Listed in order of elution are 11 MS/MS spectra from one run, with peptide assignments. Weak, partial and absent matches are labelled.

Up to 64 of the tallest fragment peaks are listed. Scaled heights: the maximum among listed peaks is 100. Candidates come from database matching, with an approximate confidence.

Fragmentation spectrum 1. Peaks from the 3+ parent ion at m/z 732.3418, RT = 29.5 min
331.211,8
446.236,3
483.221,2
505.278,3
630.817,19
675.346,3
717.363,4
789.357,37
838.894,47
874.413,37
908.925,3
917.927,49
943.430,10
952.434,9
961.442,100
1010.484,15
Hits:
1. SSVSSAVDSDSLVEDRDDVGR [90%]
PTMs: none | Theoretical neutral mass: 2193.9986 Da | Peptide ends: one end was not made by the enzyme
Peaks accounted for:
| m/z | ion |
|---|---|
| 331.21 | y3 |
| 446.24 | y4 |
| 630.82 | y11²⁺ |
| 717.36 | y6 |
| 789.36 | y14²⁺ |
| 838.89 | y15²⁺ |
| 874.41 | y16²⁺ |
| 908.93 | y17-H2O²⁺ |
| 917.93 | y17²⁺ |
| 943.43 | y8-H2O |
| 952.43 | y18-H2O²⁺ |
| 961.44 | y8 |

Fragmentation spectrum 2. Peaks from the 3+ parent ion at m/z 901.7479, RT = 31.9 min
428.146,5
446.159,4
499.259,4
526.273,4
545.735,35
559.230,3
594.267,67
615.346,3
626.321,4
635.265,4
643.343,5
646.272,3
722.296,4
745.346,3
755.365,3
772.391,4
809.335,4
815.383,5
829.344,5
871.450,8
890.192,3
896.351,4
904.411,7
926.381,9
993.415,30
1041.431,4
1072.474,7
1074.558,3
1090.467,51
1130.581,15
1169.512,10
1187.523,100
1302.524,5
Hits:
1. AANSSLVEVSIGGESDPPPSSSGSGGDDK [90%]
PTMs: none | Theoretical neutral mass: 2702.2155 Da | Peptide ends: one end was not made by the enzyme
Peaks accounted for:
| m/z | ion |
|---|---|
| 545.74 | y12²⁺ |
| 594.27 | y13²⁺ |
| 615.35 | a7 |
| 626.32 | b7-NH3 |
| 635.27 | y7 |
| 643.34 | b7 |
| 722.30 | y8 |
| 755.37 | b8-NH3 |
| 772.39 | b8 |
| 809.34 | y9 |
| 871.45 | b9 |
| 896.35 | y10 |
| 993.42 | y11 |
| 1072.47 | y12-H2O |
| 1090.47 | y12 |
| 1169.51 | y13-H2O |
| 1187.52 | y13 |
| 1302.52 | y14 |

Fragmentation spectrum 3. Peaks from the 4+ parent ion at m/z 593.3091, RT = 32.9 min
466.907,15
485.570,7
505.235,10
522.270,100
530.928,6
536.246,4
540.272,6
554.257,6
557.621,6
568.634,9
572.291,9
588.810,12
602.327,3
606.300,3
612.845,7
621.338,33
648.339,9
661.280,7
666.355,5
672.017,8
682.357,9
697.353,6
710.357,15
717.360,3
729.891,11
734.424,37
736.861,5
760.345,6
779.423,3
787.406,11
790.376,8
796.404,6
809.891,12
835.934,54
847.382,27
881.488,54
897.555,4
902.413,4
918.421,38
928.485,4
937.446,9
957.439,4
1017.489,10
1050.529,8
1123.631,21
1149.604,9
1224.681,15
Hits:
1. QLDASGKPDSFTGK(cam)FLVPSYR [75%]
Peaks accounted for:
| m/z | ion |
|---|---|
| 505.24 | y4-NH3 |
| 522.27 | y4 |
| 554.26 | b6-H2O |
| 557.62 | y14³⁺ |
| 588.81 | prec-H2O⁴⁺ |
| 612.85 | y10²⁺ |
| 621.34 | y5 |
| 648.34 | y17³⁺ |
| 672.02 | y18³⁺ |
| 682.36 | b7-H2O |
| 710.36 | y19³⁺ |
| 729.89 | y12²⁺ |
| 734.42 | y6 |
| 736.86 | b14-NH3²⁺ |
| 787.41 | y13²⁺ |
| 809.89 | b15-H2O²⁺ |
| 835.93 | y14²⁺ |
| 881.49 | y7 |
| 928.49 | y16²⁺ |
| 1123.63 | y9 |
| 1224.68 | y10 |

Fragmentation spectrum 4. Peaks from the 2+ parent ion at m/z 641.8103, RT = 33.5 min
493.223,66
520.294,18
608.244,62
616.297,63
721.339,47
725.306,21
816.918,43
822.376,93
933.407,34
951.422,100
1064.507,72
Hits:
1. AFLETLDGSC(cam)R(me) [80%]
2. AFLETLD(me)GSC(cam)R [5%]
Localization is not certain.
Peaks accounted for for the first candidate:
| m/z | ion |
|---|---|
| 493.22 | y4 |
| 608.24 | y5 |
| 721.34 | y6 |
| 822.38 | y7 |
| 933.41 | y8-H2O |
| 951.42 | y8 |
| 1064.51 | y9 |

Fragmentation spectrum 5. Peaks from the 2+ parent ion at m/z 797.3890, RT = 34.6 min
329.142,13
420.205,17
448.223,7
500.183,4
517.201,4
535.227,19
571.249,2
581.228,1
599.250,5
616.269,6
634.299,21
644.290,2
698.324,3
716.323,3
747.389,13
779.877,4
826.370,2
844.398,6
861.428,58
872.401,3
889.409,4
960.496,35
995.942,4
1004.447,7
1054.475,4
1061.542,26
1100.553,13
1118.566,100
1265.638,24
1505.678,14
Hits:
1. VDNFGTVNLVDAC(cam)R(me) [80%]
2. VDNFGTVNLVD(me)AC(cam)R [10%]
Localization is not certain.
Peaks accounted for for the first candidate:
| m/z | ion |
|---|---|
| 329.14 | b3 |
| 420.21 | y3 |
| 535.23 | y4 |
| 616.27 | b6-H2O |
| 634.30 | y5 |
| 716.32 | b7-NH3 |
| 747.39 | y6 |
| 844.40 | y7-NH3 |
| 861.43 | y7 |
| 960.50 | b9 |
| 1061.54 | y9 |
| 1100.55 | y10-H2O |
| 1118.57 | y10 |
| 1265.64 | y11 |

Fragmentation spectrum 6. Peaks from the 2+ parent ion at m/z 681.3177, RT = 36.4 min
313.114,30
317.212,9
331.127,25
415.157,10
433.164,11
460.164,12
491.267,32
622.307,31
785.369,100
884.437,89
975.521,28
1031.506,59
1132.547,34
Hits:
1. DNTFVYMC(pam)GLK [75%]
Peaks accounted for:
| m/z | ion |
|---|---|
| 313.11 | b3-H2O |
| 331.13 | b3 |
| 491.27 | y4 |
| 622.31 | y5 |
| 785.37 | y6 |
| 884.44 | y7 |
| 1031.51 | y8 |
| 1132.55 | y9 |

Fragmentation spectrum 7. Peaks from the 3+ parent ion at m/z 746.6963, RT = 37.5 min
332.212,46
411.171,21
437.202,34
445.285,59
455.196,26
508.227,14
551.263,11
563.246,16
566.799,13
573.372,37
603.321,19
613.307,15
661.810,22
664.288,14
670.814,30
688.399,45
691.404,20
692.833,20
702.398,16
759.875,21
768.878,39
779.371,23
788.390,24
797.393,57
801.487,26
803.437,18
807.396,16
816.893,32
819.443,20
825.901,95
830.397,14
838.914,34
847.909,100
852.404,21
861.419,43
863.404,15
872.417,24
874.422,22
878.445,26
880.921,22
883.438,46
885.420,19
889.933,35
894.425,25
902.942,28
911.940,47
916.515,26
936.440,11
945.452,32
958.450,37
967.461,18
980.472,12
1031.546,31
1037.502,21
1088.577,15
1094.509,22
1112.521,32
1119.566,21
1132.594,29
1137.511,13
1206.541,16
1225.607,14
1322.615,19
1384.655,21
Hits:
1. ELETAGGPVDLTDDLDKLQGK + an aluminium ion in place of three protons (+23.958 Da) (site open) [90%]
Peaks accounted for:
| m/z | ion |
|---|---|
| 445.29 | y4 |
| 566.80 | y10²⁺ |
| 573.37 | y5 |
| 688.40 | y6 |
| 692.83 | y12²⁺ |
| 801.49 | y7 |
| 838.91 | y16-H2O²⁺ |
| 847.91 | y16²⁺ |
| 874.42 | y17-H2O²⁺ |
| 883.44 | y17²⁺ |
| 916.52 | y8 |
| 945.45 | b18-NH3²⁺ |
| 1031.55 | y9 |
| 1037.50 | b20-H2O²⁺ |
| 1132.59 | y10 |
| 1384.66 | y12 |

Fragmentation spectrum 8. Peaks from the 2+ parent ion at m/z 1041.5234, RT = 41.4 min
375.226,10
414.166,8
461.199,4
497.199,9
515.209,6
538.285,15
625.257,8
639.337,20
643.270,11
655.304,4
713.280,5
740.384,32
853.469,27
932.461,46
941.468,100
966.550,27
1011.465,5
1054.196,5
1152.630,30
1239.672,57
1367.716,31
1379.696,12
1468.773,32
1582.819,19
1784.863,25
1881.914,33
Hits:
1. SLPSDNTQSWLLTTYLDK [99%]
PTMs: none | Theoretical neutral mass: 2081.0317 Da | Peptide ends: one end was not made by the enzyme
Peaks accounted for:
| m/z | ion |
|---|---|
| 375.23 | y3 |
| 414.17 | int. PSDN |
| 515.21 | int. PSDNT |
| 538.29 | y4 |
| 639.34 | y5 |
| 643.27 | int. PSDNTQ |
| 740.38 | y6 |
| 853.47 | y7 |
| 932.46 | y16-H2O²⁺ |
| 941.47 | y16²⁺ |
| 966.55 | y8 |
| 1152.63 | y9 |
| 1239.67 | y10 |
| 1367.72 | y11 |
| 1468.77 | y12 |
| 1582.82 | y13 |
| 1784.86 | y15 |
| 1881.91 | y16 |

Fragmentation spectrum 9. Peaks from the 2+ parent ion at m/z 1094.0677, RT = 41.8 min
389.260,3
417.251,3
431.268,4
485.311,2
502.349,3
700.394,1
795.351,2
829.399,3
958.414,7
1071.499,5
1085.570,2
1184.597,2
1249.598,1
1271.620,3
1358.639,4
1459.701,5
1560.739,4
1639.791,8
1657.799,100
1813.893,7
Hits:
1. LFLGVPTTSSLLYQEEFDK [99%]
PTMs: none | Theoretical neutral mass: 2186.1147 Da | Peptide ends: one end was not made by the enzyme
Peaks accounted for:
| m/z | ion |
|---|---|
| 417.25 | int. FLGV |
| 431.27 | b4 |
| 795.35 | y6 |
| 829.40 | y14²⁺ |
| 958.41 | y7 |
| 1071.50 | y8 |
| 1085.57 | prec-NH3²⁺ |
| 1184.60 | y9 |
| 1271.62 | y10 |
| 1358.64 | y11 |
| 1459.70 | y12 |
| 1560.74 | y13 |
| 1639.79 | y14-H2O |
| 1657.80 | y14 |
| 1813.89 | y16 |

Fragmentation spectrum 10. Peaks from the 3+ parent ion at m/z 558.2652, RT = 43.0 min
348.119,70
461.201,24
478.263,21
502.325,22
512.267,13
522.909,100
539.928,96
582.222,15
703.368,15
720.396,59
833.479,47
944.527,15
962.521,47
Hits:
1. M(ox)AEYAEELW(diox)ELLK [90%]
PTMs: oxidation on M1 and dioxidation on W9 | Theoretical neutral mass: 1671.7702 Da
Peaks accounted for:
| m/z | ion |
|---|---|
| 348.12 | b3 |
| 461.20 | int. ELW(diox) |
| 502.33 | y4 |
| 582.22 | b5 |
| 703.37 | y5-NH3 |
| 720.40 | y5 |
| 833.48 | y6 |
| 962.52 | y7 |

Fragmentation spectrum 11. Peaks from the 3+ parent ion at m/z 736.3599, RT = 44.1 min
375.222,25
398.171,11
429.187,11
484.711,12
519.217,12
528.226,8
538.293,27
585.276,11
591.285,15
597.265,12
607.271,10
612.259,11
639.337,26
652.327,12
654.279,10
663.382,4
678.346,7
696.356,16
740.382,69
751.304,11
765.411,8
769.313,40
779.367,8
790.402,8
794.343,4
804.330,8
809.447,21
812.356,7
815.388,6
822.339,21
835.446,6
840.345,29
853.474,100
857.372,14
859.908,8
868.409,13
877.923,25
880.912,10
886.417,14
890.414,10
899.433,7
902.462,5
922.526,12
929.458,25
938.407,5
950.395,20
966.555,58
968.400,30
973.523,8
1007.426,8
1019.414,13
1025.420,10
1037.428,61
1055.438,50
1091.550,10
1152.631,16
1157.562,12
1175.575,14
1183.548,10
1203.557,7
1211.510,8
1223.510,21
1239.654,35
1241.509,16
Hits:
1. FSLPADNAQSWLLTTYLDK plus an aluminium ion in place of three protons (+23.958 Da), site not determined [90%]
Peaks accounted for:
| m/z | ion |
|---|---|
| 375.22 | y3 |
| 538.29 | y4 |
| 639.34 | y5 |
| 740.38 | y6 |
| 751.30 | b7-H2O |
| 769.31 | b7 |
| 812.36 | a8 |
| 822.34 | b8-H2O |
| 835.45 | y7-H2O |
| 840.35 | b8 |
| 853.47 | y7 |
| 950.40 | b9-H2O |
| 966.56 | y8 |
| 968.40 | b9 |
| 1037.43 | b10-H2O |
| 1055.44 | b10 |
| 1152.63 | y9 |
| 1223.51 | b11-H2O |
| 1239.65 | y10 |
| 1241.51 | b11 |

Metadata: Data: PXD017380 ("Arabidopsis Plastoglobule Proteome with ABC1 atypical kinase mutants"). Origin (species): Arabidopsis thaliana. Conditions of this sample: strain: Col-0; time: 2.5 weeks growth; medium: soil, 16 hour photoperiod. The protein sample was treated with trypsin for digestion. Analysis was carried out on Q Exactive.